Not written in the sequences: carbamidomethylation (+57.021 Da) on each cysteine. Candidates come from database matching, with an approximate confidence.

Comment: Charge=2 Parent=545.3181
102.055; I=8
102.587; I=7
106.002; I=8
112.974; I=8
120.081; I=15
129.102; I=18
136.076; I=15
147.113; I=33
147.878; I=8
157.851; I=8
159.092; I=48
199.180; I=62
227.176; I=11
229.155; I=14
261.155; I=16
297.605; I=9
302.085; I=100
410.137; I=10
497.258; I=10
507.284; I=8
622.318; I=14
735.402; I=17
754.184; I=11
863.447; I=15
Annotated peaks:
- 147.113: y1 +K
- 261.155: y2 +N
- 622.318: y5 +DFV
- 735.402: y6 +L
- 227.176: b2 +LL
- 129.102: y1-H2O
- 199.180: a2
- 120.081: imm(F)
Top hit: LLQLDFVNK
Confidence in the match: 0.99
Modifications: none; Theoretical neutral mass: 1088.6230 Da; Mass error: -1.2 ppm; Share of listed intensity explained: 39%; Bonds covered: 5 of 8; From protein: Bifunctional purine biosynthesis protein PurH (purH, A0A3Q8CX91); Species: Liquorilactobacillus hordei; Order not shown by the fragments: D5-V7

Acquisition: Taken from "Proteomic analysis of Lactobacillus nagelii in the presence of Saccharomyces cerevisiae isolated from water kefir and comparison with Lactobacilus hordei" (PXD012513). Digestion protease: trypsin. How were the spectra acquired? On Q Exactive HF, using HCD.